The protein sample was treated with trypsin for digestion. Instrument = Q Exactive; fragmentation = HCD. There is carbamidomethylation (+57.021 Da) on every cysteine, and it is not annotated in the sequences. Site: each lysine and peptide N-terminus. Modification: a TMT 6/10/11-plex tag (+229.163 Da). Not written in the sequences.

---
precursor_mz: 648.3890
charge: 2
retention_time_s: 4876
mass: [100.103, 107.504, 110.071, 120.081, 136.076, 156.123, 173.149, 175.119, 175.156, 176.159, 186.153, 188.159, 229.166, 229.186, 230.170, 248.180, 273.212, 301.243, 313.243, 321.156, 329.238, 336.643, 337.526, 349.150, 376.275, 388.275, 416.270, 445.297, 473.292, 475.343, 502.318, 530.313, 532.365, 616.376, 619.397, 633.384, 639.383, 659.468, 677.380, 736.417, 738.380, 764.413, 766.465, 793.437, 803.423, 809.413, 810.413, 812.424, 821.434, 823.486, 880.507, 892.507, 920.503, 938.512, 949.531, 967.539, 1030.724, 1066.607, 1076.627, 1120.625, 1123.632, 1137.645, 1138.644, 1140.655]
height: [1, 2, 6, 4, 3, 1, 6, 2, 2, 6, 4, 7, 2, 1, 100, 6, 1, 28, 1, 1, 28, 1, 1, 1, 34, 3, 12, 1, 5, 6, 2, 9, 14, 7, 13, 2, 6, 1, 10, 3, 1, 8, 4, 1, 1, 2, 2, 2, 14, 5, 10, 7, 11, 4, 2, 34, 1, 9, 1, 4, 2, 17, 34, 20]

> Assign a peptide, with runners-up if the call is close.
VSGGFSGVK
Chance of being right: 0.99

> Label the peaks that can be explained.
120.08 -> imm(F) | 230.17 -> cleaved tag | 301.24 -> a1 | 329.24 -> b1 | 349.15 -> internal-SGGF | 376.28 -> y1 | 388.28 -> a2 | 416.27 -> b2 | 445.30 -> a3 | 473.29 -> b3 | 475.34 -> y2 | 502.32 -> a4 | 530.31 -> b4 | 532.37 -> y3 | 619.40 -> y4 | 639.38 -> parent-H2O^2+ | 677.38 -> b5 | 736.42 -> a6 | 764.41 -> b6 | 766.47 -> y5 | 793.44 -> a7 | 803.42 -> b7-H2O | 821.43 -> b7 | 823.49 -> y6 | 880.51 -> y7 | 892.51 -> a8 | 920.50 -> b8 | 949.53 -> y8-H2O | 967.54 -> y8

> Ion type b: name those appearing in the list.
b1, b2, b3, b4, b5, b6, b7 and b8.